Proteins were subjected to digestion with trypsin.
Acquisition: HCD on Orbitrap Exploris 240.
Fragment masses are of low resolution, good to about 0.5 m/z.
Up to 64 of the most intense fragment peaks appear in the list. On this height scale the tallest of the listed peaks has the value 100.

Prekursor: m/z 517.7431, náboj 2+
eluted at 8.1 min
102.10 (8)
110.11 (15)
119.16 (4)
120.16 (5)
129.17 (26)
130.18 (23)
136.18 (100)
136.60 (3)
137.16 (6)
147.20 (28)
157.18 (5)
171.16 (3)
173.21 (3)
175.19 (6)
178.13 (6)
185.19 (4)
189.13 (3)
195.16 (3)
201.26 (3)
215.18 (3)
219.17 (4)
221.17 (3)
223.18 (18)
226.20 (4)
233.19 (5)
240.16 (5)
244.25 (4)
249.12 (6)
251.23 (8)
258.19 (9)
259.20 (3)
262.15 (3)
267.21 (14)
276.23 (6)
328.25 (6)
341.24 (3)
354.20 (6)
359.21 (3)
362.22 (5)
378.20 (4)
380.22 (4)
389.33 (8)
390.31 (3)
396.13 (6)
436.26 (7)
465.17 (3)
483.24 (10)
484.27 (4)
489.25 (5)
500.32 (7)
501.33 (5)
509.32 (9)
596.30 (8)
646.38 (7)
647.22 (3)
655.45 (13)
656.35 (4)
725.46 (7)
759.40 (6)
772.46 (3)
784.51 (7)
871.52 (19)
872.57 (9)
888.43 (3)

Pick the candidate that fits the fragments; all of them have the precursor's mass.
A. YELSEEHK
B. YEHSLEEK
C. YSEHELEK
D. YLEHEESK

Candidate C. Matched b and y ion counts: 4 for A, 8 for B, 14 for C and 4 for D.

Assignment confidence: very high
What each peak is:
147.20,y1
276.23,y2
389.33,y3
655.45,y5
784.51,y6
871.52,y7
251.23,b2
380.22,b3
646.38,b5
759.40,b6
888.43,b7
129.17,y1-H2O
258.19,y2-H2O
233.19,b2-H2O
362.22,b3-H2O
223.18,a2
110.11,imm(H)
390.31,y3 isotope
647.22,b5 isotope
656.35,y5 isotope
872.57,y7 isotope